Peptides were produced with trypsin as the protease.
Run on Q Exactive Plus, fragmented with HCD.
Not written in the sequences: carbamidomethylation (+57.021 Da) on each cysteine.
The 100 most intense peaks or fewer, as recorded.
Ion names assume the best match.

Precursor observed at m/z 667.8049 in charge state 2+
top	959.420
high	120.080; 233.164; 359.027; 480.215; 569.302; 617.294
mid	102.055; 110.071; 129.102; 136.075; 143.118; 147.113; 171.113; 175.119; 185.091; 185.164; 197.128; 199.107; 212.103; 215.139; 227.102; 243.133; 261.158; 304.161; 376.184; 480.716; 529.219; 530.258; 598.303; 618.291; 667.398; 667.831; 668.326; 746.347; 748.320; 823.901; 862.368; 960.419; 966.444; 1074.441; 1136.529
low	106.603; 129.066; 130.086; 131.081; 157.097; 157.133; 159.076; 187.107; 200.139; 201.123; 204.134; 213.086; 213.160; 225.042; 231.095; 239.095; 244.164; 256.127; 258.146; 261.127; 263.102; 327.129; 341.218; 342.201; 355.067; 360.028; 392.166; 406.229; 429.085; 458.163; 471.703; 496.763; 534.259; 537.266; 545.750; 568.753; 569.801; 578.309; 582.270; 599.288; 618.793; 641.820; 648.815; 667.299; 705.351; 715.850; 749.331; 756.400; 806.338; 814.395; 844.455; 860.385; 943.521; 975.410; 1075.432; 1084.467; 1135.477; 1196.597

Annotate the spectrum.
175.12: y1 +R, 304.16: y2 +E, 530.26: y4 +PE, 617.29: y5 +S, 748.32: y6 +M, 862.37: y7 +N, 959.42: y8 +P, 480.22: y8^2+, 1074.44: y9 +D, 261.16: b2 +LF, 376.18: b3 +D, 471.70: y8-17^2+, 529.22: y9-17^2+, 233.16: a2, 327.13: int. DPN, 102.06: imm. E, 120.08: imm. F, 480.72: y8^2+ isotope, 960.42: y8 isotope

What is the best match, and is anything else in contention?
LFDPNMSPEER (99%)

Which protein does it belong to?
Hexosyltransferase (Mp_7g13550, A0AAF6BZ79), residues 224 to 234 (not unique: other genes encoding it, 1).